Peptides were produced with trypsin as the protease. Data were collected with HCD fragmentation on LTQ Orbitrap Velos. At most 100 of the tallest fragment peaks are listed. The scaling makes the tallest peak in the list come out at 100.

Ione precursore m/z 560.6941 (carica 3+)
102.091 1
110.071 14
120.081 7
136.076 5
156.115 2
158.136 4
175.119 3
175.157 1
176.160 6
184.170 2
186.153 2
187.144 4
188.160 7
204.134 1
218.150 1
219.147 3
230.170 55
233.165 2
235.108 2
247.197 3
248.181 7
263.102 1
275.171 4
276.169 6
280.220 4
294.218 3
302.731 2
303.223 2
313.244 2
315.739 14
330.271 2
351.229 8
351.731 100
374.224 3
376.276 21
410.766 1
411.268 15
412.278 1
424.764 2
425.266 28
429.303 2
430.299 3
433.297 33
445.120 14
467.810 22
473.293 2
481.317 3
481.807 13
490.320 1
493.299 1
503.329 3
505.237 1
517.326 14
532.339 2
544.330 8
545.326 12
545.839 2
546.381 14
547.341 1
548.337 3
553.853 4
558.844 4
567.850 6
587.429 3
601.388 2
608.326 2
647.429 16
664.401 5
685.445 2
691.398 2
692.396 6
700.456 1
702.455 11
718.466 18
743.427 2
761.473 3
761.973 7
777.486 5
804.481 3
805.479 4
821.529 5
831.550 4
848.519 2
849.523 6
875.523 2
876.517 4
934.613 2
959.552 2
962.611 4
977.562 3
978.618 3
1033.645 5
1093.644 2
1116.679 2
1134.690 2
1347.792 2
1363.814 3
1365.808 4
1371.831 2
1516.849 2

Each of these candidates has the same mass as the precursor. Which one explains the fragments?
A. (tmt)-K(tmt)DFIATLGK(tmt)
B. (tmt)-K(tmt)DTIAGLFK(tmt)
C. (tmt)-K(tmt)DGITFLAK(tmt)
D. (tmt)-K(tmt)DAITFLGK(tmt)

A ((tmt)-K(tmt)DFIATLGK(tmt)). Per candidate, the matched b and y ions number 20 for A, 7 for B, 7 for C and 11 for D.

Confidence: 99%
Fragment annotation:
120.08	Imm-F
230.17	whole tag
235.11	int. DF-CO
263.10	int. DF
294.22	b(1)(2+)
351.73	b(2)(2+)
376.28	y(1)
425.27	b(3)(2+)
433.30	y(2)
473.29	b(4)-NH3(2+)
481.81	b(4)(2+)
517.33	b(5)(2+)
546.38	y(3)
558.84	b(6)-H2O(2+)
567.85	b(6)(2+)
587.43	b(1)
647.43	y(4)
700.46	y(5)-H2O
702.46	b(2)
718.47	y(5)
821.53	a(3)
831.55	y(6)
849.52	b(3)
934.61	a(4)
962.61	b(4)
978.62	y(7)
1033.65	b(5)
1093.64	y(8)
1116.68	b(6)-H2O
1134.69	b(6)